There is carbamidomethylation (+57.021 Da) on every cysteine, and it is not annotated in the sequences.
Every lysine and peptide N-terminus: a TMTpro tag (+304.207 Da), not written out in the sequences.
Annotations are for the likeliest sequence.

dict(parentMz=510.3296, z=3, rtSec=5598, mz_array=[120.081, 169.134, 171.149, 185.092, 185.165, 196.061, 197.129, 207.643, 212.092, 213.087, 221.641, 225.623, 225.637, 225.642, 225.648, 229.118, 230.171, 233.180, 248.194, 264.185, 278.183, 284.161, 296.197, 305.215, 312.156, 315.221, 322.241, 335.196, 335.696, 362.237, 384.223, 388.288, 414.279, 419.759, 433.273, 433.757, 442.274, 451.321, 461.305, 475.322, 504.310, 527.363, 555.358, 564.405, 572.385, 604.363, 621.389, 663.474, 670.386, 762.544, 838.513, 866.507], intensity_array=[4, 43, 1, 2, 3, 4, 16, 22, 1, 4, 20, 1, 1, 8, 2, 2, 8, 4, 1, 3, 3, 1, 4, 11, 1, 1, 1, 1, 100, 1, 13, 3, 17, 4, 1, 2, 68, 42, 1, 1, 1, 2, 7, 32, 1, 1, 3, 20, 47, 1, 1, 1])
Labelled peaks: 451.321 y1 | 564.405 y2 | 663.474 y3 | 762.544 y4 | 442.274 b1 | 221.641 b1++ | 555.358 b2 | 278.183 b2++ | 670.386 b3 | 335.696 b3++ | 384.223 b4++ | 866.507 b5 | 433.757 b5++ | 414.279 a1 | 527.363 a2 | 838.513 a5 | 169.134 int(PV-CO) | 185.092 int(DP-CO) | 197.129 int(PV) | 213.087 int(DP) | 229.118 int(ID) | 296.197 int(PVV) | 312.156 int(DPV) | 305.215 whole tag
Best hit: HIDPVVLK
Est. probability: 99%
Mods: only the fixed ones
Calculated monoisotopic mass: 1527.9634 Da
Mass error: +2.3 ppm
Share of listed intensity explained: 84%
Bond coverage: 7 of 7
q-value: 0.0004
Protein match: COMM domain-containing protein 3 (Commd3, Q6P9U3)

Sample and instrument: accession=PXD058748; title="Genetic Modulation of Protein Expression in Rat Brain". Source organism: Rattus norvegicus. The sample: material: whole brain. Proteins were subjected to digestion with trypsin. Precursors were fragmented using HCD; instrument: Orbitrap Fusion.